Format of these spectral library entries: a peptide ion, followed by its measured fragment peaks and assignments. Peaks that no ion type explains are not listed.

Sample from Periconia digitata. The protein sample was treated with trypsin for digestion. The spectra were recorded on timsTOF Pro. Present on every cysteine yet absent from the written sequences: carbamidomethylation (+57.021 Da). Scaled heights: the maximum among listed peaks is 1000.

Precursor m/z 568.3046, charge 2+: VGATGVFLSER
[228.134,42] b3
[386.197,29] b5
[391.190,92] y3
[454.738,43] y8++
[457.272,85] a6
[485.267,38] b6
[504.275,124] y4
[509.760,75] y10-H2O++
[634.316,46] y5-NH3
[651.340,907] y5
[750.411,236] y6
[807.429,1000] y7
[890.454,40] y8-H2O
[908.474,465] y8
[979.514,166] y9
[1018.526,31] y10-H2O
[1036.536,776] y10
ID confidence: secure

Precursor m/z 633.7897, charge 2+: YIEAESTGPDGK
[249.156,119] a2
[277.149,65] b2
[406.191,74] b3
[416.209,55] y4
[473.229,55] y5
[477.229,58] b4
[557.249,18] y6-NH3
[574.279,94] y6
[578.274,13] a5
[606.272,31] b5
[643.296,12] y7-H2O
[661.310,243] y7
[693.306,19] b6
[772.339,36] y8-H2O
[776.340,20] b7-H2O
[790.349,272] y8
[794.353,11] b7
[833.365,13] b8-H2O
[844.364,12] y9-NH3
[861.389,408] y9
[972.423,135] y10-H2O
[990.432,1000] y10
[1063.458,14] b10
[1103.515,104] y11
[1266.575,295] precursor
ID confidence: secure

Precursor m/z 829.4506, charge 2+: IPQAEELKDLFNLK
[634.388,12] y5
[749.417,10] y6
[877.510,18] y7
[1024.523,30] b9
[1398.703,14] b12
[1447.792,45] y12
[1544.824,204] y13
[1657.904,1000] precursor
ID confidence: secure